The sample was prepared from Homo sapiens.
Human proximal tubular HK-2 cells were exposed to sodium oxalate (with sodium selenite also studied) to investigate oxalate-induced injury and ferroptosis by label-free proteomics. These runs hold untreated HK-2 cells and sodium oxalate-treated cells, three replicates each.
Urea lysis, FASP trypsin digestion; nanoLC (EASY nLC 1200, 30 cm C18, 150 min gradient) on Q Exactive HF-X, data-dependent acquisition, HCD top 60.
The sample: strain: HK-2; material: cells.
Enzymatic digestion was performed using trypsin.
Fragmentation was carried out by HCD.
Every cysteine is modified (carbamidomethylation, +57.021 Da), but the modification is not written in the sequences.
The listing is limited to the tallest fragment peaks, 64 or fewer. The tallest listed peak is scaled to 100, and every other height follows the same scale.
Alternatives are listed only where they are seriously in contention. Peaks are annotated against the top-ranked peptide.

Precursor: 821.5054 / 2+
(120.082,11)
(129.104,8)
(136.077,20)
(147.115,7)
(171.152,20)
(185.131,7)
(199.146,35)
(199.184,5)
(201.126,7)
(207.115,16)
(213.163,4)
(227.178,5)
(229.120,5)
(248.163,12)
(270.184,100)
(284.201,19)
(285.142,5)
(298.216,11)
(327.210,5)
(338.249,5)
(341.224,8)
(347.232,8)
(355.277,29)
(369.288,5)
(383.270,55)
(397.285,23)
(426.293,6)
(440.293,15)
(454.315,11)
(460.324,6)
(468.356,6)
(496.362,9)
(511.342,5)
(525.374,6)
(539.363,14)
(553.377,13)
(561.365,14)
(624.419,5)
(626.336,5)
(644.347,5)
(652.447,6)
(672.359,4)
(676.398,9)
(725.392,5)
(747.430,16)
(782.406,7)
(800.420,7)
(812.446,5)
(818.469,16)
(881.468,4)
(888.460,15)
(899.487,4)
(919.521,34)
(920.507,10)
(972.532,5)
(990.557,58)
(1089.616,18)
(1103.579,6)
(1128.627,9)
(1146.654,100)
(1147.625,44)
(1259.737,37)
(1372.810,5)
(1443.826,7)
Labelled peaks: 129.104 [y1-H2O]; 147.115 [y1]; 171.152 [a2]; 185.131 [internal AL]; 199.146 [b2]; 199.184 [internal LI-CO]; 201.126 [internal VT]; 213.163 [internal LV]; 227.178 [internal LI]; 248.163 [y2]; 270.184 [b3]; 284.201 [internal VAL]; 298.216 [internal ALI]; 341.224 [internal IGVA]; 347.232 [y3]; 355.277 [a4]; 383.270 [b4]; 397.285 [internal VALI]; 460.324 [y4]; 468.356 [a5]; 496.362 [b5]; 553.377 [b6]; 561.365 [y5]; 652.447 [b7]; 676.398 [y6]; 747.430 [y7]; 818.469 [y8]; 919.521 [y9]; 972.532 [y10-H2O]; 990.557 [y10]; 1089.616 [y11]; 1128.627 [y12-H2O]; 1146.654 [y12]; 1259.737 [y13]; 1372.810 [y14]
Best candidate: VVALIGVATAADTLVTK, 99%
Mods: none; Elemental formula: C74H132N18O23; Mass error: +15.2 ppm; Matched intensity: 73%; Backbone bonds with an ion: 15 of 16; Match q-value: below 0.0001; Protein: Palmitoyl-protein thioesterase ABHD10, mitochondrial (ABHD10, Q9NUJ1); Residues: 169-185; Protein's organism: Homo sapiens; Residues whose order the peaks leave open: none